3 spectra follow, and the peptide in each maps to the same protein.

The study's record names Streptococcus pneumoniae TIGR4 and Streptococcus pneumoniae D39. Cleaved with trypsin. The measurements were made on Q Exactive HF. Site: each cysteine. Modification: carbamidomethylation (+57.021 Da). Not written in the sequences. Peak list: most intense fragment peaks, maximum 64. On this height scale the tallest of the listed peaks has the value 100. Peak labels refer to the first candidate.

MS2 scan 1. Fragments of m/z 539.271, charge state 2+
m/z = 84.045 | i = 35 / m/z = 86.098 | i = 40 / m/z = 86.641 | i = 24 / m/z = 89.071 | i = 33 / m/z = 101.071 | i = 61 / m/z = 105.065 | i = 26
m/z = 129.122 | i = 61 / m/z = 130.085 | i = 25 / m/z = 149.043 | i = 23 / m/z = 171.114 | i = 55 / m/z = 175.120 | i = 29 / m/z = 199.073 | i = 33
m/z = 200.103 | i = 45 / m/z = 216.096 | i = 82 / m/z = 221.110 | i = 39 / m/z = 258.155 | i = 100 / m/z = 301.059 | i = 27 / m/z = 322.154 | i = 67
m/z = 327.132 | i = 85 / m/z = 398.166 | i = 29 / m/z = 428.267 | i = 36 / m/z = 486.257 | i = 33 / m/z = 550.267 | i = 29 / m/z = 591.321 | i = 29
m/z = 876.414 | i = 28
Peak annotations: {"y1+": 175.120, "y2+": 322.154, "y4+": 550.267, "b2+": 216.096, "y2-CH4SO+": 258.155, "b2-NH3+": 199.073, "b3-NH3+": 327.132, "b4-NH3+": 398.166, "a1+": 101.071, "int. QA": 200.103, "immonium Q-NH3": 84.045, "immonium L/I": 86.098}
First choice: QSQAILDM(+15.99)R
Confidence: confident
Other candidates: none

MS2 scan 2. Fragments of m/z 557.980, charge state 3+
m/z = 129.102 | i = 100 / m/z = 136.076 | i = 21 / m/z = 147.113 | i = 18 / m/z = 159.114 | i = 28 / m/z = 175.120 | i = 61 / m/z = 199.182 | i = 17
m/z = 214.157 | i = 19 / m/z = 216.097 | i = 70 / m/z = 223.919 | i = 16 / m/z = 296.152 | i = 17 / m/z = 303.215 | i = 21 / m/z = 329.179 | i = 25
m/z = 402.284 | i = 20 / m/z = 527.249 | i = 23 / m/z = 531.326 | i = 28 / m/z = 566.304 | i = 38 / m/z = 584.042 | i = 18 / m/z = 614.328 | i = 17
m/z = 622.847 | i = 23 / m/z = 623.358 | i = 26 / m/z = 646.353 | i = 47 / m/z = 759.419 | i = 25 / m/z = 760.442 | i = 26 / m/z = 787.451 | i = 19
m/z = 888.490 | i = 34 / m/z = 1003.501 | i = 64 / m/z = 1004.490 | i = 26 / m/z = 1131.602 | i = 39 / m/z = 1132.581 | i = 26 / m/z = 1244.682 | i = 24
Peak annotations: {"y1+": 175.120, "y2+": 303.215, "y3+": 402.284, "y4+": 531.326, "y5+": 646.353, "y8+": 1003.501, "y9+": 1131.602, "y9++": 566.304, "y10+": 1244.682, "y10++": 622.847, "y10-NH3++": 614.328, "a2+": 159.114, "int. SQ": 216.097}
First choice: VSQIIKDELDEVKR
Confidence: confident
Other candidates: none

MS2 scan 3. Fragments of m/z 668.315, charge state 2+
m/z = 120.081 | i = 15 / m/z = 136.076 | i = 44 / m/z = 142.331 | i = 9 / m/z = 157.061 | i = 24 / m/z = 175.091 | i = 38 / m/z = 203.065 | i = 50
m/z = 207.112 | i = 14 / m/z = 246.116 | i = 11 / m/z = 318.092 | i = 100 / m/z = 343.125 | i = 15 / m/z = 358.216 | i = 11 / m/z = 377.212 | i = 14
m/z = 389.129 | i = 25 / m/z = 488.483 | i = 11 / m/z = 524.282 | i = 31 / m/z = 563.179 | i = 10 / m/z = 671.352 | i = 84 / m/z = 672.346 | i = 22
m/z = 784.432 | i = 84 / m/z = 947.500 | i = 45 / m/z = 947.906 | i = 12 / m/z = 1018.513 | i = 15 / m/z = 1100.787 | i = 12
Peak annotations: {"y3+": 377.212, "y4+": 524.282, "y5+": 671.352, "y6+": 784.432, "y7+": 947.500, "b2+": 203.065, "b3+": 318.092, "b4+": 389.129, "immonium F": 120.081, "immonium Y": 136.076}
First choice: SDDAYLFFTTR
Confidence: confident
Other candidates: none

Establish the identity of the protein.
DNA gyrase subunit A (gyrA, P72524, Streptococcus pneumoniae).

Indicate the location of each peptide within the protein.
QSQAILDMR (417-425), VSQIIKDELDEVKR (461-474), SDDAYLFFTTR (606-616).

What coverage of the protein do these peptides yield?
34 of its 822 residues (4%).